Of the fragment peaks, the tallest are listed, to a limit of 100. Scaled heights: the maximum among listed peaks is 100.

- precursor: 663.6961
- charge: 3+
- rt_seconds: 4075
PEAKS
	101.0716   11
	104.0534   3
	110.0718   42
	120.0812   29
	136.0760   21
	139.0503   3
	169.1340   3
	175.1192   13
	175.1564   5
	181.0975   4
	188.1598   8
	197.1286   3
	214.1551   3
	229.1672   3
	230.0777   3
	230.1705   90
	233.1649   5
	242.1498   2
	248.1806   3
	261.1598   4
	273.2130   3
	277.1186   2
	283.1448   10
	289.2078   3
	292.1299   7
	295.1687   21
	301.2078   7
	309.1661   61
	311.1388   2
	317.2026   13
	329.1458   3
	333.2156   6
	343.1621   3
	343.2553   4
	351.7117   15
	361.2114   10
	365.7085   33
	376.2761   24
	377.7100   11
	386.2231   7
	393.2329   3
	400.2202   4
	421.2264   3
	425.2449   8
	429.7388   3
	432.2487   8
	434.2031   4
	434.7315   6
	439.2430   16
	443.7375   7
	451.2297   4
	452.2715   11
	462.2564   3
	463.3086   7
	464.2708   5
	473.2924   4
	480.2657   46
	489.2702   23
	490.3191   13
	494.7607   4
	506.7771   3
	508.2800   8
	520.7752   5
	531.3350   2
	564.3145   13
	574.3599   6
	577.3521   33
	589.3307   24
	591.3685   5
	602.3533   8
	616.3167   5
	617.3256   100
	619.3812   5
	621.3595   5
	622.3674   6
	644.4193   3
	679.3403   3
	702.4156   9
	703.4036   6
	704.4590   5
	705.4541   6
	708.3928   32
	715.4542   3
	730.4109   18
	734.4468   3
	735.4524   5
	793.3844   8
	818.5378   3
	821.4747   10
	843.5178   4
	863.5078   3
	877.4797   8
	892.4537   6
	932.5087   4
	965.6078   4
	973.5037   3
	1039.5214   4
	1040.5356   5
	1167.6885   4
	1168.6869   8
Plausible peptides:
* [TMT6plex]-SYHIFYQIMSNK[TMT6plex] - 99%
Formula: C87[13C]8H143N19[15N]2O23S | Theoretical neutral mass: 1988.0595 Da | Intensity explained: 65% | Bond coverage: 11 of 11 | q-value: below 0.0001
Ion assignments: 376.2761: y(1), 490.3191: y(2), 577.3521: y(3), 708.3928: y(4), 821.4747: y(5), 317.2026: b(1), 480.2657: b(2), 617.3256: b(3), 309.1661: b(3)^2, 730.4109: b(4), 365.7085: b(4)^2, 877.4797: b(5), 439.2430: b(5)^2, 1040.5356: b(6), 520.7752: b(6)^2, 473.2924: y(2)-NH3, 932.5087: y(6)-NH3, 462.2564: b(2)-H2O, 289.2078: a(1), 452.2715: a(2), 589.3307: a(3), 702.4156: a(4), 214.1551: QI-CO internal, 233.1649: IF-CO internal, 242.1498: QI internal, 261.1598: IF internal, 283.1448: FY-CO internal, 292.1299: YQ internal, 311.1388: FY internal, 101.0716: imm Q, 104.0534: imm M, 110.0718: imm H, 120.0812: imm F, 136.0760: imm Y, 230.1705: intact tag

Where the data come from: Species: Mus musculus. Experimental condition: material: skeletal muscle. Proteins were proteolysed with trypsin. Which instrument? Q Exactive HF.